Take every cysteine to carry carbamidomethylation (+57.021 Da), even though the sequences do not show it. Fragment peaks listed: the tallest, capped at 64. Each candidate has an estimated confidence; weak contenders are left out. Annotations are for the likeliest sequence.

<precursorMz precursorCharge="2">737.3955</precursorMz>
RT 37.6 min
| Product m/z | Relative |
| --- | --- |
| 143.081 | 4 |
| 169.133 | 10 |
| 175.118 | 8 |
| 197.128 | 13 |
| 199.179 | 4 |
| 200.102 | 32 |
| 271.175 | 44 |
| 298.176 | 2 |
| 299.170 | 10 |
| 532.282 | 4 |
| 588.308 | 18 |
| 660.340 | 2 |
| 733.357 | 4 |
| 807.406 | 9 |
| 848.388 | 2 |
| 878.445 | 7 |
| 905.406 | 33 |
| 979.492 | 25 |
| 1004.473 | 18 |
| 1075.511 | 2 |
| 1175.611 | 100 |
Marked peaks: y_1 at 175.12, y_5 at 532.28, y_6 at 660.34, y_7 at 807.41, y_8 at 878.45, y_9 at 979.49, y_11 at 1175.61, y_11++ at 588.31, b_2 at 143.08, b_3 at 200.10, b_4 at 299.17, a_4 at 271.18, internal VP-CO at 169.13, internal VP at 197.13, internal PVT at 298.18
Best hit: AAGVPVTAFQGNVSR (prob. 99%)
Elemental formula: C64H104N20O20; Monoisotopic mass: 1472.7736 Da; Cleavages seen: 9 of 14; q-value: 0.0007; Order taken from the database: P5-V6, G11-S14
Probably mixed in: GLETAVGDEGGFAPR/2 at m/z 738.36, with y_7 at 733.36, y_8 at 848.39, y_9 at 905.41, y_10 at 1004.47, y_11 at 1075.51

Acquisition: The digestion used trypsin. Data acquired on Q Exactive HF.